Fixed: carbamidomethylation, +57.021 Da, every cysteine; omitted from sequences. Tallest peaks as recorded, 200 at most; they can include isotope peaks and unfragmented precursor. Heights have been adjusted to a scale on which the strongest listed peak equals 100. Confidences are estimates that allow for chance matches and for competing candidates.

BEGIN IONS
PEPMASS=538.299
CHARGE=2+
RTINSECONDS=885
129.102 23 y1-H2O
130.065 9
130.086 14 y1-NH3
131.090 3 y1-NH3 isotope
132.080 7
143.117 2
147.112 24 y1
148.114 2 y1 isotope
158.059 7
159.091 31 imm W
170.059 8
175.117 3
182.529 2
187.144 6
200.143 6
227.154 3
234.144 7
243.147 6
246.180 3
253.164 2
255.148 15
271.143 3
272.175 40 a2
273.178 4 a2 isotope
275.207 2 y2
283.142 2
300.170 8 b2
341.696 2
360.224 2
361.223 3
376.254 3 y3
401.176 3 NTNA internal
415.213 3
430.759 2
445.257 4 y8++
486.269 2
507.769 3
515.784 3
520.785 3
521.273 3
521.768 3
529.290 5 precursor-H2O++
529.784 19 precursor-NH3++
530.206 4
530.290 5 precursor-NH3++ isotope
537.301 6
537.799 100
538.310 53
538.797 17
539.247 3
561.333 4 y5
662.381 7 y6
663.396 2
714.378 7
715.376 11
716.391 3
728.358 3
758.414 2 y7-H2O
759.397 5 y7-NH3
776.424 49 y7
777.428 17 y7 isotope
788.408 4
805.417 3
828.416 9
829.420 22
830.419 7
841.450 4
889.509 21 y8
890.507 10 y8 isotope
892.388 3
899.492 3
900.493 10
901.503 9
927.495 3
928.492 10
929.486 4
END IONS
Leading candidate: WLNTNATKK
Confidence: 0.99
Lower-ranked matches: n/a
PTMs: none
Chemical formula: C48H78N14O14
Intensity explained: 42%
Backbone bonds with an ion: 7 of 8
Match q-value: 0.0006
Taxon: Caenorhabditis elegans

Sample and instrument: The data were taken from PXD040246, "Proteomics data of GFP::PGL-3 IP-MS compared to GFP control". The sample was prepared from Caenorhabditis elegans. Sample conditions: material: embryos; treatment: heat stress (26 °C); extract: GFP-Trap immunoprecipitation. Proteolysis was carried out with trypsin. The spectra come from Orbitrap Exploris 480, and fragmentation was by HCD.